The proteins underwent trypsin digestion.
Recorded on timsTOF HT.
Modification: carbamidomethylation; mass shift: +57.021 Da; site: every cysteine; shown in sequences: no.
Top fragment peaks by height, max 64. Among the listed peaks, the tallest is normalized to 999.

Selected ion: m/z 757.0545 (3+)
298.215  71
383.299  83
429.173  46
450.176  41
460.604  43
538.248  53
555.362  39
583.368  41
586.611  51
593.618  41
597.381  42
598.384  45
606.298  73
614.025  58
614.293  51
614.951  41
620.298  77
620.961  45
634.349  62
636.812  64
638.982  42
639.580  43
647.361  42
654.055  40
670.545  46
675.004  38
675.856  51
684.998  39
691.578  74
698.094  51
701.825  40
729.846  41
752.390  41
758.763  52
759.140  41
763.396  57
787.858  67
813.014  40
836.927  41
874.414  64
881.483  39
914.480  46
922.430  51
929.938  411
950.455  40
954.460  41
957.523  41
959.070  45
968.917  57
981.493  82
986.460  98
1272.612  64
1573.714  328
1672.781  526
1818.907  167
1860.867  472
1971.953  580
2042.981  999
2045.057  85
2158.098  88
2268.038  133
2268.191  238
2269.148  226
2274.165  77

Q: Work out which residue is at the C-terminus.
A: Arginine (R).

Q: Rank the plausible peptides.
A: ILALWVDDAYQAFEETTKR, very strong, 99%

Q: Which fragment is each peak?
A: 298.215 (b3), 597.381 (b5), 634.349 (y5), 636.812 (y10^2), 729.846 (y12^2), 763.396 (y6), 929.938 (y15^2), 981.493 (y8), 986.460 (y16^2), 1272.612 (y10), 1573.714 (y13), 1672.781 (y14), 1971.953 (y16), 2042.981 (y17), 2269.148 (parent)